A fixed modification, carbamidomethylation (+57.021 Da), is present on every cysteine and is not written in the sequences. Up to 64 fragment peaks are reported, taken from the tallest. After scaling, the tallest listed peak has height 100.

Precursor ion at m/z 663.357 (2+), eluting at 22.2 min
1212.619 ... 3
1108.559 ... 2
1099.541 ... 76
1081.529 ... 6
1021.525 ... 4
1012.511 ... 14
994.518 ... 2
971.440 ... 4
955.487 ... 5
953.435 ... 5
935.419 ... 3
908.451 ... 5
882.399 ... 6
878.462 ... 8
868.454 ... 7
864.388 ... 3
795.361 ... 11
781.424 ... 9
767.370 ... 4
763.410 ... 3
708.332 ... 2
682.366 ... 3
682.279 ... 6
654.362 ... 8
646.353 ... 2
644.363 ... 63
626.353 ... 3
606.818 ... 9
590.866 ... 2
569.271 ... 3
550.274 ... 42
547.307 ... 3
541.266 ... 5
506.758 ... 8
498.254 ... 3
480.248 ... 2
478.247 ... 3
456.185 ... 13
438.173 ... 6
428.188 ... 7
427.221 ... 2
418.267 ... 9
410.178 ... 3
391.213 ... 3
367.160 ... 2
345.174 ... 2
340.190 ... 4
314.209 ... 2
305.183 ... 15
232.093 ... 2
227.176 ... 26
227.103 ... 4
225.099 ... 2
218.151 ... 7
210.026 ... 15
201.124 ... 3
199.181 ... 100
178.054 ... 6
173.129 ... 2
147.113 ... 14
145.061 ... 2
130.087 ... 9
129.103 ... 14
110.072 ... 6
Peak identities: [(110.072, "imm. H"), (129.103, "y1-H2O"), (130.087, "y1-NH3"), (145.061, "int SG"), (147.113, "y1"), (199.181, "a2"), (201.124, "y2-NH3"), (218.151, "y2"), (225.099, "int SH"), (227.103, "int PE"), (227.176, "b2"), (232.093, "int SGS"), (305.183, "y3"), (314.209, "b3"), (340.190, "int PEI"), (391.213, "y7^2"), (418.267, "y4"), (427.221, "int PEIS"), (478.247, "y9^2"), (498.254, "int PEISA"), (506.758, "y10^2"), (541.266, "y11-H2O^2"), (547.307, "y5"), (550.274, "y11^2"), (606.818, "y12^2"), (626.353, "y6-H2O"), (644.363, "y6"), (763.410, "y7-H2O"), (781.424, "y7"), (868.454, "y8"), (908.451, "b9"), (955.487, "y9"), (1012.511, "y10"), (1021.525, "b10"), (1081.529, "y11-H2O"), (1099.541, "y11"), (1108.559, "b11"), (1212.619, "y12")]
Sequence: LISGSSHPEISAK, 99%
PTMs: none
Chemical formula: C57H96N16O20
Theoretical neutral mass: 1324.6987 Da
Explained intensity: 79%
Source protein: ribose-phosphate diphosphokinase (FUG_LOCUS89529, A0A2H3GYN4)
Position in protein: 11-23
Taxon: Gibberella zeae
Measured neutral mass: 1324.699 Da
Residues the ladder does not order: none

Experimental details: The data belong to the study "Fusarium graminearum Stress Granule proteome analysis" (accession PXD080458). organism=Fusarium graminearum. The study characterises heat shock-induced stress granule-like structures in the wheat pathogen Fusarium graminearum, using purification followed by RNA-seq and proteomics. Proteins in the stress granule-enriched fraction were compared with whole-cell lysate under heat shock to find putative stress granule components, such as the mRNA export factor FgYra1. Experimental condition: extract: stress granule-enriched fraction. Enzyme used for proteolysis: trypsin. The mass spectrometer was Q Exactive.